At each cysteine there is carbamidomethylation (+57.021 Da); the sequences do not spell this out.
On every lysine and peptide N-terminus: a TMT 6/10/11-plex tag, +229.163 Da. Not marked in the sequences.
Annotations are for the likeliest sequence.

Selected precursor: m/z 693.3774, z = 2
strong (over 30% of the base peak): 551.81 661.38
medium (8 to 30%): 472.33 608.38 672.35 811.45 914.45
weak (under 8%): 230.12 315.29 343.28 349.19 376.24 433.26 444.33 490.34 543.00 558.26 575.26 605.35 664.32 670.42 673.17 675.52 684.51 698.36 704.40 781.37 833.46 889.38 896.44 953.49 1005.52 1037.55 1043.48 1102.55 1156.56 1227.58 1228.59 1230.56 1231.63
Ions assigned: 349.19 y3 | 575.26 y5 | 914.45 y8 | 1043.48 y9 | 343.28 b1 | 472.33 b2 | 698.36 b4 | 811.45 b5 | 1037.55 b7 | 558.26 y5-NH3 | 896.44 y8-H2O | 315.29 a1 | 444.33 a2 | 684.51 prec-H2O++
Assignment: IEPEIPESSR, 99%
Monoisotopic mass: 1384.7401 Da | Precursor error: +0.1 ppm | Matched intensity: 25% | Cleavages seen: 5 of 9 | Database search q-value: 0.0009 | From protein: Tastin (TROAP, Q12815) | Location: 595-604 | Observed mass: 1384.740 Da | Residues the ladder does not order: P3-E4, P6-E7, S8-R10

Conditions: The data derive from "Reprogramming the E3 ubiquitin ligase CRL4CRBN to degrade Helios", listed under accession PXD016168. The sample analysed here came from Homo sapiens. Recorded for this sample: run type: fraction series; strain: Jurkat; material: cells; health: T-cell acute lymphoblastic leukemia cell line; time: 4 hours; tmt channels: vehicle (DMSO) x3, ALV1 1 µM, ALV2 1 µM; fraction: 6. Peptides were generated by digestion with trypsin. Data were collected with CID fragmentation on Orbitrap Fusion Lumos. MS2 resolution: low (0.5 m/z tolerance).